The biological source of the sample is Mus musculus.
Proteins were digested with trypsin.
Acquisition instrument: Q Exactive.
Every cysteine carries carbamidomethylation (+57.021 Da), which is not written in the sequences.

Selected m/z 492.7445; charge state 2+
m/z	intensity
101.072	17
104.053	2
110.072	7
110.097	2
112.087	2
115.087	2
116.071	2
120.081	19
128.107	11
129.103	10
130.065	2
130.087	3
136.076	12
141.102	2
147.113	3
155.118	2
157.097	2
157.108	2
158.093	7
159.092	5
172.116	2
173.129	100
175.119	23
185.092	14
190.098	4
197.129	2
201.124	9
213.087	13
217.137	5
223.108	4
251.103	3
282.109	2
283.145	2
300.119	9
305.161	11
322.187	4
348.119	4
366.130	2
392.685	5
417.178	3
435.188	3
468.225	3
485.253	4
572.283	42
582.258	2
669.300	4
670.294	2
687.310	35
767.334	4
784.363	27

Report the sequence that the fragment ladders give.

Since the precursor at m/z 492.7445 has charge 2+, its neutral mass is 983.474 Da.

y-ion series, C-terminus onward, starting at 19.018 (water plus a proton):
y1 175.119: +156.101 = R
y2 322.187: +147.068 = F
y3 485.253: +163.066 = Y
y4 572.283: +87.030 = S
y5 687.310: +115.027 = D
y6 784.363: +97.053 = P
Intact peptide (MH+) less the final y ion: 200.12 = perhaps L/I + S, or T + V (order unknown)

From these steps alone: [200.12]PDSYFR.

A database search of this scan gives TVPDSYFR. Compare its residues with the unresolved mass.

The gap of 200.12 is TV, calculated 200.116.
Peptide mass: 983.471 Da (calculated).

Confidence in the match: confident
Annotation: 112.09 [immonium R-NH3] | 120.08 [immonium F] | 136.08 [immonium Y] | 157.11 [y1-H2O] | 158.09 [y1-NH3] | 173.13 [a2] | 175.12 [y1] | 185.09 [int PD-CO] | 197.13 [int VP] | 201.12 [b2] | 213.09 [int PD] | 223.11 [int SY-CO] | 251.10 [int SY] | 282.11 [int PDS-H2O] | 300.12 [int PDS] | 305.16 [y2-NH3] | 322.19 [y2] | 348.12 [int DSY-H2O] | 366.13 [int DSY] | 392.69 [y6^2] | 468.23 [y3-NH3] | 485.25 [y3] | 572.28 [y4] | 669.30 [y5-H2O] | 687.31 [y5] | 767.33 [y6-NH3] | 784.36 [y6]